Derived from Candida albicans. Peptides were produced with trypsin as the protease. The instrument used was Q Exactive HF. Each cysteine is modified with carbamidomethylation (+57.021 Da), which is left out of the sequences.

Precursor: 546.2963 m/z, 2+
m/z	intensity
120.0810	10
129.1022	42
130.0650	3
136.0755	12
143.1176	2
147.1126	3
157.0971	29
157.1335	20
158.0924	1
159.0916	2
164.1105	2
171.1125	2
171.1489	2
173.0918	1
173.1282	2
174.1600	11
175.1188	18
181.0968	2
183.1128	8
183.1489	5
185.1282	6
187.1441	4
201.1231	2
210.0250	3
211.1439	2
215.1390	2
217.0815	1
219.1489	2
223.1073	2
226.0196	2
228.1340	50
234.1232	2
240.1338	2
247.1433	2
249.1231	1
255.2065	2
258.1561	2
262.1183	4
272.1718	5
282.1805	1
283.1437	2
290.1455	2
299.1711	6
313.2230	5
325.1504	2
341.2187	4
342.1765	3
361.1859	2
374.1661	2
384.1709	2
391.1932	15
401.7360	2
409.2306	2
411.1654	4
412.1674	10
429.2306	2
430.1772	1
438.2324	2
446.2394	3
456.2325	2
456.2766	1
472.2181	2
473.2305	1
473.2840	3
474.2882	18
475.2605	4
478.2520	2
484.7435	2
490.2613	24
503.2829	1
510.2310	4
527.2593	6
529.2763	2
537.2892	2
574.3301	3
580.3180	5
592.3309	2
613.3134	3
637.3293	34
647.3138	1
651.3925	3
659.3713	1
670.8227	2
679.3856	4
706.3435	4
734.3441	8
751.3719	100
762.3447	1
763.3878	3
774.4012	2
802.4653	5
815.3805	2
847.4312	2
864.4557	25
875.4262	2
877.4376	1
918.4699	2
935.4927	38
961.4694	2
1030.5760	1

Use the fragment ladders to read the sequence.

The precursor m/z of 546.2963 at charge 2+ translates to a neutral mass of 1090.578 Da.

Beginning at water plus a proton (19.018), read the y ions from the C-terminus:
y1 175.1188: +156.1010 = R
y2 290.1455: +115.0267 = D
y3 391.1932: +101.0477 = T
y4 490.2613: +99.0681 = V
y5 637.3293: +147.0680 = F
y6 751.3719: +114.0426 = N
y7 864.4557: +113.0838 = L/I
y8 935.4927: +71.0370 = A
From the last y ion to the intact peptide (MH+): 156.09 = a mass that would fit R, or G + V

Start at 1.007 (a proton) and follow the b series from the N-terminus:
b? 157.0971: +156.0898 = a mass that would fit R, or G + V
b? 228.1340: +71.0369 = A
b? 341.2187: +113.0847 = L/I

These singly charged ions give only part of the sequence: [156.0898 Da]ALNFVTDR. Read L as L or I.

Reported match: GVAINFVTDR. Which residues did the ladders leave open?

- GV: calculated 156.090, observed 156.0898
Whole peptide: calculated 1090.577 Da, measured 1090.578.

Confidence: 0.99
Interpreted peaks:
175.1188  y1
290.1455  y2
391.1932  y3
490.2613  y4
637.3293  y5
751.3719  y6
864.4557  y7
935.4927  y8
157.0971  b2
228.1340  b3
341.2187  b4
158.0924  y1-NH3
374.1661  y3-NH3
473.2305  y4-NH3
734.3441  y6-NH3
847.4312  y7-NH3
918.4699  y8-NH3
438.2324  b5-NH3
129.1022  a2
313.2230  a4
537.2892  p-H2O^2
143.1176  VA-CO internal
157.1335  AI-CO internal
171.1125  VA internal
173.1282  VT-CO internal
183.1128  VT-H2O internal
185.1282  AI internal
201.1231  VT internal
217.0815  TD internal
219.1489  FV-CO internal
234.1232  NF-CO internal
247.1433  FV internal
262.1183  NF internal
299.1711  AIN internal
361.1859  NFV internal
446.2394  AINF internal
120.0810  F immonium